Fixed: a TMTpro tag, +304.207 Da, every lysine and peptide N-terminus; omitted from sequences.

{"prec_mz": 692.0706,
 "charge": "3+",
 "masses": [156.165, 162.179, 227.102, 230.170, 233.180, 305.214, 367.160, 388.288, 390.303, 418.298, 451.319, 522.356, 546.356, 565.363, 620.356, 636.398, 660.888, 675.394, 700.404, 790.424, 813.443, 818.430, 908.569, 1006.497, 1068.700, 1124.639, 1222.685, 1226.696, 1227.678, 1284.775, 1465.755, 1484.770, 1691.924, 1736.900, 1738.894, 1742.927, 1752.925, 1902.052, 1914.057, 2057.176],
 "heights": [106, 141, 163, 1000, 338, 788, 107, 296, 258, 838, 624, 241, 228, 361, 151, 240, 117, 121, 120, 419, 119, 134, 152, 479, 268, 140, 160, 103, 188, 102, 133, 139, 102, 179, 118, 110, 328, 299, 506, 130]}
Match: LQEDTDKANK
Confidence in the match: almost certain, 99%
Chemical formula: C71[13C]21H155N17[15N]6O29; Mass error: +0.6 ppm; Backbone bonds with an ion: 8 of 9; Source protein: Nucleoprotein TPR (Tpr, F6ZDS4); Position in protein: 542-551; Species: Mus musculus
Assigned peaks:
mz,ion
418.298,b1
305.214,intact tag
451.319,y1
1006.497,b6
790.424,b4
565.363,y2
1068.700,y4
390.303,a1
636.398,y3
546.356,b2
675.394,b3
700.404,y7²⁺
1284.775,y6

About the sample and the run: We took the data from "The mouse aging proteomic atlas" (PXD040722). Sample species: Mus musculus. Conditions of this sample: strain: C57BL/6J; genotype: wild type; mixed in run: ages 6, 15, 24 and 30 months. Protease: trypsin. Mass spectrometer used: Orbitrap Fusion Lumos.